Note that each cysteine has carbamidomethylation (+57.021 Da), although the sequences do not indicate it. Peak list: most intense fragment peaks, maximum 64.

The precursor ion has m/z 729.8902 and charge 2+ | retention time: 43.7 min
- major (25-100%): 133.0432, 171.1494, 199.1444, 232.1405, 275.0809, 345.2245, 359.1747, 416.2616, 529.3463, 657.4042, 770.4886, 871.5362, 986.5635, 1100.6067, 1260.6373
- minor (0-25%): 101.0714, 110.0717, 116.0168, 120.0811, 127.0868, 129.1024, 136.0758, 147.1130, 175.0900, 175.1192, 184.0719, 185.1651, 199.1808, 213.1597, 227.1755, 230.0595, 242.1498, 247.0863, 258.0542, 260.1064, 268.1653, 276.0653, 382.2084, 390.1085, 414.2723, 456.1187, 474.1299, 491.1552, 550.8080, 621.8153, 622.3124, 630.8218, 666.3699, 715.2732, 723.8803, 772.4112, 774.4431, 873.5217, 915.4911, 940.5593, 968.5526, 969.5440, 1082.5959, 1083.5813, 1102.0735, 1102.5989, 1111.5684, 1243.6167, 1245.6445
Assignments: 171.1494: a2, 986.5635: y9, 1100.6067: y10, 416.2616: y4, 133.0432: imm C(cam), 1260.6373: y11, 770.4886: y7, 232.1405: y2, 871.5362: y8, 199.1444: b2, 529.3463: y5, 657.4042: y6, 275.0809: internal-CN, 345.2245: y3, 359.1747: b3, 175.1192: y1, 622.3124: y11-NH3++, 630.8218: y11++, 1243.6167: y11-NH3, 260.1064: internal-VC, 621.8153: y11-H2O++, 1083.5813: y10-NH3, 390.1085: internal-CNN(+0.98), 491.1552: internal-CNN(+0.98)T, 969.5440: y9-NH3, 247.0863: internal-CN-CO, 550.8080: y10++, 101.0714: imm Q, 968.5526: y9-H2O, 242.1498: internal-LQ, 1082.5959: y10-H2O
Shortlist:
- VVCNN(+0.98)TLQIALGR (99%)
Mods: deamidation on N5
Chemical formula: C61H107N19O20S
Monoisotopic mass: 1457.7660 Da
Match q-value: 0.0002
From protein: DUF932 domain-containing protein (PHG299, Q7WX43)
Neutral mass: 1457.766 Da

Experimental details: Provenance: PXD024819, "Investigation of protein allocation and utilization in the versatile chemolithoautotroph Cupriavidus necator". Sampled organism(s): Cupriavidus necator H16. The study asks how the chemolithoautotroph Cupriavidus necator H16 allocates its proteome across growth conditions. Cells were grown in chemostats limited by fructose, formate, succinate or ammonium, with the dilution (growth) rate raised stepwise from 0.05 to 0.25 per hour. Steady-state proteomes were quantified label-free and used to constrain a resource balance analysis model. Conditions of this sample: strain: H16 (DSM 428); genome: GCA_000009285.2; material: whole cells; setting: chemostat steady state; medium: minimal medium, ammonium limitation (fructose carbon source); dilution rate: 0.20 per hour. Enzymatic digestion was performed using trypsin. Instrument and fragmentation method: Q Exactive HF, HCD.